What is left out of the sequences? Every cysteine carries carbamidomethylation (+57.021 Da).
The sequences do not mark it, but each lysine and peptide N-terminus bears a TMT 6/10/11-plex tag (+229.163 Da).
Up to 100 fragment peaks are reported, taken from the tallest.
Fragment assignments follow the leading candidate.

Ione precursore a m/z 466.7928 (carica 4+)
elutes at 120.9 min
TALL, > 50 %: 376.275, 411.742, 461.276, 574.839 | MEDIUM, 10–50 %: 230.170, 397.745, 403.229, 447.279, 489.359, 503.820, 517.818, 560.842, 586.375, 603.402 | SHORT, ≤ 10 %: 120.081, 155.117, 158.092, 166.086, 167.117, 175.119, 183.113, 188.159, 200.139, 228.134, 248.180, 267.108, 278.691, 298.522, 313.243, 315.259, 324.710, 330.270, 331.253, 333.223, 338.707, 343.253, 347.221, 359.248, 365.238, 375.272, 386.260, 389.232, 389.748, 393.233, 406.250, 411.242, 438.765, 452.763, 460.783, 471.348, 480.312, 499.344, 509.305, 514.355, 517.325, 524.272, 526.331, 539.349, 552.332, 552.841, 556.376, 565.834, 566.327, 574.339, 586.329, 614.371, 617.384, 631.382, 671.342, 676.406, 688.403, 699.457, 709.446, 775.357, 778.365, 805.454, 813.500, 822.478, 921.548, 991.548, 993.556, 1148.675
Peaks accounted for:
376.275  y1+ +K
489.359  y2+ +L
603.402  y3+ +N
556.376  b3+ +GIR
278.691  b3++
347.221  b4++ +H
822.478  b5+ +E
411.742  b5++
921.548  b6+ +V
461.276  b6++
517.818  b7++ +I
1148.675  b8+ +N
574.839  b8++
631.382  b9++ +I
688.403  b10++ +N
359.248  y1-NH3+
471.348  y2-H2O+
699.457  y4-NH3+
813.500  y5-NH3+
539.349  b3-NH3+
676.406  b4-NH3+
338.707  b4-NH3++
805.454  b5-NH3+
403.229  b5-NH3++
452.763  b6-NH3++
509.305  b7-NH3++
565.834  b8-H2O++
566.327  b8-NH3++
200.139  internal IN-CO
228.134  internal IN
267.108  internal HE
230.170  tag ion
Proposed sequence: GIRHEVININLK
P(correct): 0.99
Competing matches: none in contention
Modified residues: only the fixed ones
Chemical formula: C78[13C]8H148N22[15N]2O21
Error: -2.1 ppm
Share of listed intensity explained: 70%
Backbone bonds with an ion: 9 of 11
Protein's organism: Homo sapiens
Observed mass: 1863.142 Da

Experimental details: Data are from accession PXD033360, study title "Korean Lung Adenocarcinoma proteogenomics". Sample from Homo sapiens. Sample conditions: material: lung tissue; clinical group: never-smoker lung adenocarcinoma without EGFR or ALK alteration; extract: tryptic peptides, high-pH reversed-phase fraction, global proteome; fraction: 16. Digestion was done with trypsin. Instrument used: Q Exactive. Fragmentation used: HCD.